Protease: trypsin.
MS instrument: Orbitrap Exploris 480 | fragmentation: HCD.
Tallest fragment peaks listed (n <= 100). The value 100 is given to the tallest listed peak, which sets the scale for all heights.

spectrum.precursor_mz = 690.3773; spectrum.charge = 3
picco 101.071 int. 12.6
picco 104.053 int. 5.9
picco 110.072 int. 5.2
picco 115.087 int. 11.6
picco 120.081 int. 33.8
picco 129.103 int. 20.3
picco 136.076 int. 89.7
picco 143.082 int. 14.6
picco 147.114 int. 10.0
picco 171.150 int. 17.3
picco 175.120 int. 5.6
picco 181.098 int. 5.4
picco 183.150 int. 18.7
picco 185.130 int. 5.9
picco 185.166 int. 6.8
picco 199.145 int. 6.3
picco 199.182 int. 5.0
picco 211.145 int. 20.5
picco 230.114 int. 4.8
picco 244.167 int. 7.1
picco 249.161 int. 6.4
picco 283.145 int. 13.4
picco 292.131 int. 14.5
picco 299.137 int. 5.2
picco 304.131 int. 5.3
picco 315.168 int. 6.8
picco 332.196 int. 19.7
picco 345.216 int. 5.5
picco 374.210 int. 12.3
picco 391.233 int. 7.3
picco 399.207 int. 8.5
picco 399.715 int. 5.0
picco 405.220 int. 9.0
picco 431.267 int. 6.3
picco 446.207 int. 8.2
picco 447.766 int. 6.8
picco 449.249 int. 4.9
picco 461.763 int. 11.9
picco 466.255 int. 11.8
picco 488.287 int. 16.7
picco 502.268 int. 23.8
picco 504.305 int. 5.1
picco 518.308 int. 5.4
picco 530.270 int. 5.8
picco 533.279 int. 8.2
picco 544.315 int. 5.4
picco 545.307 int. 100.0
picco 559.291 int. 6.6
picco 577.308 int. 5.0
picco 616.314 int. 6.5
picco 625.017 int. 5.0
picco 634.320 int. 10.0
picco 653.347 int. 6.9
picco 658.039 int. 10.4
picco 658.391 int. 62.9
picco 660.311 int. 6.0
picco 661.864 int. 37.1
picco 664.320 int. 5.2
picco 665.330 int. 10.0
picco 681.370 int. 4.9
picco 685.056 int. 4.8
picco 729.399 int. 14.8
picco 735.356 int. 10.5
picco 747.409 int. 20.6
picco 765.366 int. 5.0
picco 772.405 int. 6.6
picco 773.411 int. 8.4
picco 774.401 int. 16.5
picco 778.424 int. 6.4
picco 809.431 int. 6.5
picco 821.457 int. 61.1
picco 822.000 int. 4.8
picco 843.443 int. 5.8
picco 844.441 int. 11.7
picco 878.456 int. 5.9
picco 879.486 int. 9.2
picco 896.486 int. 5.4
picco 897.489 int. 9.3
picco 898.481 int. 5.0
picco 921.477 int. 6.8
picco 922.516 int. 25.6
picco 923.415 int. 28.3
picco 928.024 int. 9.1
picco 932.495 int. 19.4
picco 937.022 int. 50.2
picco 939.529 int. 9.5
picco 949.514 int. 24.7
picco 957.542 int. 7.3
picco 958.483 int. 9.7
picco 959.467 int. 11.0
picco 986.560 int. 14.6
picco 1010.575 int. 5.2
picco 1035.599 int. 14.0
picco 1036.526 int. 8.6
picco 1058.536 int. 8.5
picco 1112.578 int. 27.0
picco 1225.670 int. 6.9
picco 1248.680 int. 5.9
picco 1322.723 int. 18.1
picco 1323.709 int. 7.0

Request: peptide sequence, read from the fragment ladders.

The precursor ion at m/z 690.3773 carries charge 3+, so its neutral mass is 2068.110 Da.

y ladder, read from the C-terminal end, beginning with water plus a proton (19.018):
y1 147.114: +128.096 = K
y3 332.196: +185.082 = a gap that could be A + N, or G + Q
y4 431.267: +99.071 = V
y5 488.287: +57.020 = G
y6 545.307: +57.020 = G
y7 658.391: +113.084 = L/I
y8 821.457: +163.066 = Y
y9 949.514: +128.057 = Q
y10 1112.578: +163.064 = Y
y11 1225.670: +113.092 = L/I
y12 1322.723: +97.053 = P
Delta (MH+ - last y): 746.39 = a gap, not read here

Series: b; read from: N-terminus; start: a proton (1.007):
b2 143.082: +142.075 = possibly A + A
b3 230.114: +87.032 = S
b(n) 577.308: +347.194 = a gap, not read here
b(n) 634.320: +57.012 = G
b(n) 747.409: +113.089 = L/I
b(n) 957.542: +210.133 = a gap that could be L/I + P
b(n) 1248.680: +291.138 = a gap that could be Q + Y

Reading, N- to C-terminus: [142.075 Da]S[347.194 Da]GLPLYQYLGGV[185.082 Da]K (unresolved stretches are given as masses). L is written for L/I.

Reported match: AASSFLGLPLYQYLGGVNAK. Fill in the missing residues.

Gap 142.075 -> AA (142.074)
Gap 347.194 -> SFL (347.185)
Gap 185.082 -> NA (185.080)
Calculated mass 2068.099 Da; observed 2068.110 Da.

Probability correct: 0.99
Labelled peaks: immonium Q 101.071 | a2 115.087 | immonium F 120.081 | y1-H2O 129.103 | immonium Y 136.076 | b2 143.082 | y1 147.114 | b3 230.114 | YQ internal 292.131 | b4-H2O 299.137 | y3-NH3 315.168 | y3 332.196 | PLY internal 374.210 | y4 431.267 | b5-H2O 446.207 | y5 488.287 | PLYQ internal 502.268 | y6 545.307 | b6-H2O 559.291 | b6 577.308 | b7-H2O 616.314 | b7 634.320 | y12-NH3++ 653.347 | y7 658.391 | y12++ 661.864 | PLYQY internal 665.330 | b8-H2O 729.399 | b8 747.409 | PLYQYL internal 778.424 | y8 821.457 | y9-NH3 932.495 | b10-H2O 939.529 | y9 949.514 | b10 957.542 | y10 1112.578 | y11 1225.670 | b12 1248.680 | y12 1322.723
Probable co-eluting peptide: LPVIHYAQLLGMAMGMTPK/3 at m/z 691.04, with b2 211.145 | y2 244.167 | y3 345.216 | y5 533.279 | y6 664.320 | y7 735.356 | b8 922.516 | y9 923.415 | b9 1035.599